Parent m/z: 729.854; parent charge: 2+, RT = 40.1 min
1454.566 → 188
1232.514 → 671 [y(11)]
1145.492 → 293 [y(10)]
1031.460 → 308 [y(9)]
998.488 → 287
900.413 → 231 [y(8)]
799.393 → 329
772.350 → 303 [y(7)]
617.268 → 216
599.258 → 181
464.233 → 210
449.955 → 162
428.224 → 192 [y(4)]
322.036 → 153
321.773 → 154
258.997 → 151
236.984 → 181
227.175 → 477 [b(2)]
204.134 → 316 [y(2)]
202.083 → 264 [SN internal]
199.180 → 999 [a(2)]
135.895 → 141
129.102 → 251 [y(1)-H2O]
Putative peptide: LLSNMQENTSHGK, 0.99
Modified residues: none
Elemental formula: C59H99N19O22S
Monoisotopic mass: 1457.6933 Da
Observed mass: 1457.693 Da

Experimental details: Species listed for the study: Leishmania tarentolae and Trypanosoma cruzi cruzi. Digestion enzyme: trypsin. Analysis was carried out on Q Exactive.